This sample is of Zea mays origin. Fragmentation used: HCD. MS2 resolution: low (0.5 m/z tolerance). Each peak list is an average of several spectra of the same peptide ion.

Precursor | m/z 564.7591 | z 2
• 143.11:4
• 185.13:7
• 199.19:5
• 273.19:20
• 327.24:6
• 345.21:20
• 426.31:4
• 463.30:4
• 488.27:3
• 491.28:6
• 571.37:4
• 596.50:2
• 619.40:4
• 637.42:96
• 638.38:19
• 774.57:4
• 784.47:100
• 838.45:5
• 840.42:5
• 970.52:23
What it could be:
1. SAWFFAEDR 0.90
Modified residues: none; Elemental formula: C53H69N13O15; Intensity explained: 84%; Order taken from the database: S1-A2, F5-R9
Fragment matches:
* 273.19 = y2-NH3
* 327.24 = b3-H2O
* 345.21 = b3
* 619.40 = y5-H2O
* 637.42 = y5
* 638.38 = y5 isotope
* 784.47 = y6
* 970.52 = y7